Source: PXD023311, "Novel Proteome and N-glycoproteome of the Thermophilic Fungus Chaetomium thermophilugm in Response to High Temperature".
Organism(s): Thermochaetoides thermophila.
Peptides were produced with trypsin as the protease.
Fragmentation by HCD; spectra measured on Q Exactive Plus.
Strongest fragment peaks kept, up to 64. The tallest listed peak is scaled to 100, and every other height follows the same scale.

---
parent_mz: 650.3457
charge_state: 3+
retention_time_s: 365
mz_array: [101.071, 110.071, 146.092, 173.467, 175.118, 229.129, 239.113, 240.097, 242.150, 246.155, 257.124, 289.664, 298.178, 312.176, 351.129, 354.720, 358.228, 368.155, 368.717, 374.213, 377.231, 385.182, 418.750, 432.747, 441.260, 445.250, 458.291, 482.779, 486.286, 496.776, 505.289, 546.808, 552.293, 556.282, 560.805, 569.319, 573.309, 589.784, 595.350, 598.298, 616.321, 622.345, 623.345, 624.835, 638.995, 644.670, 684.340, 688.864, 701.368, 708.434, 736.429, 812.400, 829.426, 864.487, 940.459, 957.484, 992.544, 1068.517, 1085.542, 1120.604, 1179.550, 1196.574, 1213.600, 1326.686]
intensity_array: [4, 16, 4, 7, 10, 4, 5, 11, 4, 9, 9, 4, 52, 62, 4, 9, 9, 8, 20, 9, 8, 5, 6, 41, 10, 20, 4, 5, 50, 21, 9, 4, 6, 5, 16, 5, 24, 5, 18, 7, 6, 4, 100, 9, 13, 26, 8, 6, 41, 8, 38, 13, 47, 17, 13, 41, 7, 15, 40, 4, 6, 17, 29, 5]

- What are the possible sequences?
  {"(tmt)-QQHIQQQQQQAQAR": "99%"}

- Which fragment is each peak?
  Imm-Q at 101.071, Imm-H at 110.071, y1 at 175.118, y2-NH3 at 229.129, int(IQ) at 242.150, y2 at 246.155, int(QQ) at 257.124, b3^2+ at 312.176, b1 at 358.228, b4^2+ at 368.717, y3 at 374.213, int(QQQ) at 385.182, b5^2+ at 432.747, y4 at 445.250, a2 at 458.291, b2 at 486.286, b6^2+ at 496.776, b7-NH3^2+ at 552.293, y5-NH3 at 556.282, b7^2+ at 560.805, y5 at 573.309, a3 at 595.350, b8-NH3^2+ at 616.321, b3 at 623.345, b8^2+ at 624.835, parent-NH3^3+ at 644.670, y6-NH3 at 684.340, b9^2+ at 688.864, y6 at 701.368, a4 at 708.434, b4 at 736.429, y7-NH3 at 812.400, y7 at 829.426, b5 at 864.487, y8-NH3 at 940.459, y8 at 957.484, b6 at 992.544, y9-NH3 at 1068.517, y9 at 1085.542, b7 at 1120.604, y10-NH3 at 1196.574, y10 at 1213.600, y11 at 1326.686